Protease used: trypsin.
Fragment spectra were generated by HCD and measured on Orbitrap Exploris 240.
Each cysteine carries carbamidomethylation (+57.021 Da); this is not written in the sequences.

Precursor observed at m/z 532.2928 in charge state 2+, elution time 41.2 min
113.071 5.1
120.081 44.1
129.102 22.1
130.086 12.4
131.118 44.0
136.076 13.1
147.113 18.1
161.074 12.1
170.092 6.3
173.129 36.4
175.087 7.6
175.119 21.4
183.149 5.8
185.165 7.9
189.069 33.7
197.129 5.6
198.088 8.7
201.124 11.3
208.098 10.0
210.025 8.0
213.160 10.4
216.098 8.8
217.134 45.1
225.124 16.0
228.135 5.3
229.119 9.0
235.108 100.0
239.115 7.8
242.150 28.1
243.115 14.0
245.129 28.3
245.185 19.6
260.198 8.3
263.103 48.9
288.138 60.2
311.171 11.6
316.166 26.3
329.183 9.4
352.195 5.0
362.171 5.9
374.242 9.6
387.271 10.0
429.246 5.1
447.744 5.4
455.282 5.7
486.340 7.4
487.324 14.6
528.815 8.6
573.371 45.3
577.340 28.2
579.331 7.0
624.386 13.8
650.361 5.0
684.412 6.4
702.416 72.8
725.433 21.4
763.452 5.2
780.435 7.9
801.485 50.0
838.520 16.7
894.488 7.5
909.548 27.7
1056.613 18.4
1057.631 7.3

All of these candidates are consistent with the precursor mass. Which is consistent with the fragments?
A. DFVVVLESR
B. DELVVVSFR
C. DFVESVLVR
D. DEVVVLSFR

DFVESVLVR, choice C. Series b and y, matched ions: 5 for A, 1 for B, 8 for C and 1 for D.

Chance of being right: 99%
Peak annotations: 175.119: y1, 387.271: y3, 486.340: y4, 573.371: y5, 702.416: y6, 801.485: y7, 263.103: b2, 362.171: b3, 235.108: a2, 120.081: F immonium